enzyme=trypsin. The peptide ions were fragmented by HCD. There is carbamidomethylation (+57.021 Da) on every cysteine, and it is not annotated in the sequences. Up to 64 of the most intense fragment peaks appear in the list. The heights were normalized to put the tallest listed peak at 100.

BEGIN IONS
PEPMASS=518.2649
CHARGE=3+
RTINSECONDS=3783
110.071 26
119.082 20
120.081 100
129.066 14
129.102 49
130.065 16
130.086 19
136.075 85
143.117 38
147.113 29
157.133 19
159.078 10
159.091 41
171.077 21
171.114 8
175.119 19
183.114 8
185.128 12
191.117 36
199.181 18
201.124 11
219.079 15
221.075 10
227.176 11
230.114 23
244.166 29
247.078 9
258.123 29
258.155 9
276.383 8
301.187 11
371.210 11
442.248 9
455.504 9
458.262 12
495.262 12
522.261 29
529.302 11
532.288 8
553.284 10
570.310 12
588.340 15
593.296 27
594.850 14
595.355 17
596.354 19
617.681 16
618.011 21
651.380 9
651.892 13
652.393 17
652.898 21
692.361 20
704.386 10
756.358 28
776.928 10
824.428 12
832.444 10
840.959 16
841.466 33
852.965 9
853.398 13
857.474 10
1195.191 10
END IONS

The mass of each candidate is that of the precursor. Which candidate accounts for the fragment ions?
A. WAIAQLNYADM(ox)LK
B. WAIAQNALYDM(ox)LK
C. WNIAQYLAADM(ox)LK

Candidate A: WAIAQLNYADM(ox)LK. How many b and y ions match? 8 for A, 6 for B and 3 for C.

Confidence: 99%
Annotation: y1-H2O (129.10), y1-NH3 (130.09), Imm-Y (136.08), y1 (147.11), Imm-W (159.09), b2 (258.12), b3 (371.21), b4 (442.25), y4-CH4SO (458.26), y4 (522.26), y5-CH4SO (529.30), b5-NH3 (553.28), b5 (570.31), y5 (593.30), y6-CH4SO (692.36), y6 (756.36)